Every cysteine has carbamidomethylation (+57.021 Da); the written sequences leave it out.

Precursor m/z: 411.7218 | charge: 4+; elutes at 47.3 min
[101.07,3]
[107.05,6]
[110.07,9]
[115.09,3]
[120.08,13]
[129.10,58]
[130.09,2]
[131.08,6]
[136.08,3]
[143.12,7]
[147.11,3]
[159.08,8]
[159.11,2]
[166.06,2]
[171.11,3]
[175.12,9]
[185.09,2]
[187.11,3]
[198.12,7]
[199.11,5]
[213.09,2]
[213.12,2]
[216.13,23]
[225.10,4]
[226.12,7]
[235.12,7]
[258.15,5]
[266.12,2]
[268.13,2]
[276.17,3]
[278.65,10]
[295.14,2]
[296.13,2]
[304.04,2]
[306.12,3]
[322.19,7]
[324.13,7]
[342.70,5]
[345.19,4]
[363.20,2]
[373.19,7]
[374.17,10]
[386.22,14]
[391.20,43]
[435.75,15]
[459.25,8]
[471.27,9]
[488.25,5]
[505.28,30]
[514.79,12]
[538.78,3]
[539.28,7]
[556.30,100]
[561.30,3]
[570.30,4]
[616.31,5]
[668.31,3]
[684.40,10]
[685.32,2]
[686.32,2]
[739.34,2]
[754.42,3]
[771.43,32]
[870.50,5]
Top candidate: KFDPQSAVSKPHFR (secure, 99%)
Mods: none
Molecular formula: C75H114N22O20
Theoretical neutral mass: 1642.8580 Da
Matched intensity: 73%
Bonds covered: 12 of 13
From protein: Fumarate reductase iron-sulfur subunit (frdB, A0AAI8MPD6)
Position in protein: 17-30
Species: Helicobacter cinaedi
Order taken from the database: K1-F2
Marked peaks: 556.30 y4, 391.20 b3, 771.43 y6, 216.13 SK internal, 435.75 y7^2, 386.22 y6^2, 120.08 immonium F, 514.79 y9^2, 278.65 y4^2, 684.40 y5, 374.17 b3-NH3, 110.07 immonium H, 175.12 y1, 471.27 y8^2, 459.25 y3, 159.08 SA internal, 143.12 AV-CO internal, 198.12 PQ-CO internal, 226.12 PQ internal, 539.28 y4-NH3, 322.19 y2, 373.19 b3-H2O, 235.12 PH internal, 131.08 SA-CO internal, 616.31 b5, 870.50 y7, 342.70 y5^2, 488.25 b4, 258.15 SAV internal, 570.30 y10-NH3^2, 171.11 AV internal, 276.17 b2, 187.11 VS internal, 101.07 immonium Q, 213.09 DP internal, 363.20 a3, 159.11 VS-CO internal, 686.32 b6-NH3, 185.09 DP-CO internal

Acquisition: Taxonomy: Helicobacter cinaedi CCUG 18818 = ATCC BAA-847. Experimental condition: strain: ATCC BAA-847. Digestion enzyme: trypsin. Which instrument? Q Exactive HF.